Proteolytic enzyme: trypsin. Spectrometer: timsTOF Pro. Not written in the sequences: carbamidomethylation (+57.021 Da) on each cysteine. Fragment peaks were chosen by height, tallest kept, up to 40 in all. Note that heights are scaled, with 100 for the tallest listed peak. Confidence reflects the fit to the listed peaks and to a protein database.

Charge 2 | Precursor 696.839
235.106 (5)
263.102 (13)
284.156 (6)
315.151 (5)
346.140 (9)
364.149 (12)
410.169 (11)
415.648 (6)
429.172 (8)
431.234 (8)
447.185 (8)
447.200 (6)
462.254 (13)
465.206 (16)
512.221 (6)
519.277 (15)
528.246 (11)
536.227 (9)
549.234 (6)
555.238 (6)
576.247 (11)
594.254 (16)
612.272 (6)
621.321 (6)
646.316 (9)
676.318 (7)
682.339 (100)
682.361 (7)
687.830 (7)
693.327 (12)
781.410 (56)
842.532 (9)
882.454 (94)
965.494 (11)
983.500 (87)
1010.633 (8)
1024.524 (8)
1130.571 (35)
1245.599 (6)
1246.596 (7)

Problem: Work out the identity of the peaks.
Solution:
- 462.254: y4
- 519.277: y5
- 682.339: y6
- 781.410: y7
- 882.454: y8
- 983.500: y9
- 1130.571: y10
- 1245.599: y11
- 263.102: b2
- 410.169: b3
- 612.272: b5
- 965.494: y9-H2O
- 594.254: b5-H2O
- 693.327: b6-H2O
- 235.106: a2
- 687.830: p-H2O 2+
- 346.140: int DFT-H2O
- 364.149: int DFT
- 1246.596: y11 M+1

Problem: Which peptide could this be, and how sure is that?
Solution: FDFTTVYGSLDK
Estimated probability: 99%
Runners-up: none in contention

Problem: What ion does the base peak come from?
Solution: The ion observed at m/z 682.339 is y6. It represents the last 6 residues (YGSLDK), charge 1+.